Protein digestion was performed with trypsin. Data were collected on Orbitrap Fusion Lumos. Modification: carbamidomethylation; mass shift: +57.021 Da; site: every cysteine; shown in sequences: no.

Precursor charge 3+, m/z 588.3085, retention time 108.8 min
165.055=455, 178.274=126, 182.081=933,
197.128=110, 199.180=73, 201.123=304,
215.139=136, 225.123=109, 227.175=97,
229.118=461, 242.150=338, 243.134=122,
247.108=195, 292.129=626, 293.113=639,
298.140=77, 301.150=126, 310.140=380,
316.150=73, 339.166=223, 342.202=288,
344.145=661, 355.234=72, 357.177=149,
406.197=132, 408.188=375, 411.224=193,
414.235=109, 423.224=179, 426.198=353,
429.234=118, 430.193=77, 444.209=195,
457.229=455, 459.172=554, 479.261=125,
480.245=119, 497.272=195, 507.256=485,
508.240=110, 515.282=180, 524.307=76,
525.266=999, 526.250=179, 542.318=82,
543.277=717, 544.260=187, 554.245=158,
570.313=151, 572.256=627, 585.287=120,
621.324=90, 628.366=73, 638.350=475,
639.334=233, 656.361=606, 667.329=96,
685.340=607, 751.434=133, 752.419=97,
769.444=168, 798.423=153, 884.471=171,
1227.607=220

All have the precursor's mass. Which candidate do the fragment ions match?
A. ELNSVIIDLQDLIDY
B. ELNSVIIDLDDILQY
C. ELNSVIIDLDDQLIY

ELNSVIIDLDDILQY, choice B. b and y ions matched: 8 for A, 11 for B and 9 for C.

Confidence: 0.99
Assignments: 182.081 (y1); 310.140 (y2); 423.224 (y3); 243.134 (b2); 357.177 (b3); 444.209 (b4); 543.277 (b5); 656.361 (b6); 769.444 (b7); 884.471 (b8); 1227.607 (b11); 292.129 (y2-H2O); 293.113 (y2-NH3); 406.197 (y3-NH3); 225.123 (b2-H2O); 339.166 (b3-H2O); 426.198 (b4-H2O); 525.266 (b5-H2O); 526.250 (b5-NH3); 638.350 (b6-H2O); 639.334 (b6-NH3); 751.434 (b7-H2O); 752.419 (b7-NH3); 215.139 (a2); 515.282 (a5); 628.366 (a6); 199.180 (int II-CO); 201.123 (int ID-CO); 227.175 (int II); 229.118 (int ID); 242.150 (int LQ); 301.150 (int NSV); 342.202 (int IID); 344.145 (int DLD); 355.234 (int ILQ); 414.235 (int LNSV); 457.229 (int IDLD); 459.172 (int DLDD)